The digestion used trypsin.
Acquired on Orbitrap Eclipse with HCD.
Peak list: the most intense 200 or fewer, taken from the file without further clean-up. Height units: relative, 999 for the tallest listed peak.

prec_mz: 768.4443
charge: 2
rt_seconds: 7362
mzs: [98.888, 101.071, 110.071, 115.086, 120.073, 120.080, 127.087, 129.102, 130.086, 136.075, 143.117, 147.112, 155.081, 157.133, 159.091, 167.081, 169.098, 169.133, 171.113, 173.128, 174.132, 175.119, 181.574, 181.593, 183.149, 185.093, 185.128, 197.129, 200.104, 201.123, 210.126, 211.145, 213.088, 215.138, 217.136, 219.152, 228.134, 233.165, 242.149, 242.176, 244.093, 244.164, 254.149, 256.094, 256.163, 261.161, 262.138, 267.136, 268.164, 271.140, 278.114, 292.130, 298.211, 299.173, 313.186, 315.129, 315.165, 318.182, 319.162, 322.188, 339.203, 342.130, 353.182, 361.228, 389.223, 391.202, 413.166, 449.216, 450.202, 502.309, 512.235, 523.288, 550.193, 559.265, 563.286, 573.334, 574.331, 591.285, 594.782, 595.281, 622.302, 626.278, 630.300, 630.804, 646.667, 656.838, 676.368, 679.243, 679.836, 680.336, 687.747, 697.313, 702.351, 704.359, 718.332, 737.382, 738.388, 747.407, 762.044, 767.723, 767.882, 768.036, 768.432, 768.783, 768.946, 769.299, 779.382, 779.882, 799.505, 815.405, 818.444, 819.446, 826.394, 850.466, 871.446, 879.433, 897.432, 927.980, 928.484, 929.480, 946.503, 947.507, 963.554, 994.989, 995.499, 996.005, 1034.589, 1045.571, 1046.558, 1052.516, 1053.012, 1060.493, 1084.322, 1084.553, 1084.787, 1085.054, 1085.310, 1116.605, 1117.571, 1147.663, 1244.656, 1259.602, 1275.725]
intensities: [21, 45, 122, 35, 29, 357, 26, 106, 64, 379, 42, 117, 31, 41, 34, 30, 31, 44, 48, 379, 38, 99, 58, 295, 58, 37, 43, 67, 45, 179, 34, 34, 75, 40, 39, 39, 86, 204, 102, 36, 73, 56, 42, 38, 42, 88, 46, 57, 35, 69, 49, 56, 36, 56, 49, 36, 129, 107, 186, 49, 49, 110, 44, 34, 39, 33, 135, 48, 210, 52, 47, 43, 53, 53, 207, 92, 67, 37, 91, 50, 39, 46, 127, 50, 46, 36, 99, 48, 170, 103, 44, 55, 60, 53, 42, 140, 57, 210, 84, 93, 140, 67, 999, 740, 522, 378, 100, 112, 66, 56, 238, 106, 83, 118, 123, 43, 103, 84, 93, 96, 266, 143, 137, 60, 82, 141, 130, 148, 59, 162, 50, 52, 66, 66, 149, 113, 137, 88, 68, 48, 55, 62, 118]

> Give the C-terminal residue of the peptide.
K = lysine.

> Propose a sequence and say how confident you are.
FLGALALIYNEALK (firm)

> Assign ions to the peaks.
y1 (147.112); y6 (737.382); y7 (850.466); y8 (963.554); y9 (1034.589); y10 (1147.663); y12 (1275.725); b2 (261.161); b3 (318.182); b4 (389.223); b5 (502.309); b6 (573.334); b8 (799.505); y1-H2O (129.102); y1-NH3 (130.086); a2 (233.165); int LGA (242.149); int ALA (256.163); int LAL (298.211); int GALA (313.186); int NEA (315.129); imm F (120.080); imm Y (136.075); y6 iso1 (738.388)

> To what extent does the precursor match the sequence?
m/z calculated: 768.4452. Resulting error: -1.2 ppm.

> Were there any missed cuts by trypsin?
Count: 0.